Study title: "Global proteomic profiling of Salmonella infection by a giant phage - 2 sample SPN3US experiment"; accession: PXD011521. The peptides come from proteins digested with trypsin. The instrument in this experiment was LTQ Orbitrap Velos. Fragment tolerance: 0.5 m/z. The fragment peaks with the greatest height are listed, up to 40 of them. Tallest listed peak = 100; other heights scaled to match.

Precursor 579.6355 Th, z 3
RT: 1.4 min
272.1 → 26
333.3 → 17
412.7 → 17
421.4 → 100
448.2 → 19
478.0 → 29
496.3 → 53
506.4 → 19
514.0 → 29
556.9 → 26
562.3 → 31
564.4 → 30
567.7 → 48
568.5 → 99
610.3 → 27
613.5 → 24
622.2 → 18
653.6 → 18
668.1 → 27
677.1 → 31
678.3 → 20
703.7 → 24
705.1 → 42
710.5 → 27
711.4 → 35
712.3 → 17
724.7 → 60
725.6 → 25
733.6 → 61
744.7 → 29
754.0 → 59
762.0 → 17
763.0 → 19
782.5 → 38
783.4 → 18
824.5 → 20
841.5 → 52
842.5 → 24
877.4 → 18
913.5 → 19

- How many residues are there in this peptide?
  Its length is 15 residues.

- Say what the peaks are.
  {"y12(2+)": 733.6, "y4": 496.3, "y6": 711.4, "y9(2+)": 562.3, "y11(2+)": 677.1, "b10(2+)": 564.4, "b9(2+)": 514.0, "y5": 610.3, "y11-18(2+)": 668.1, "b3": 272.1, "y7": 824.5, "b8": 913.5, "y7(2+)": 412.7, "y6+i": 712.3, "y3": 333.3}

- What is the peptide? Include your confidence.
  * DGVLTQWLLTNYSAR, 99%

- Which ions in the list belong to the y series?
  y3, y4, y5, y6, y7, y9, y11 and y12.

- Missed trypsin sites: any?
  No missed sites.

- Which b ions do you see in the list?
  b3, b8, b9 and b10.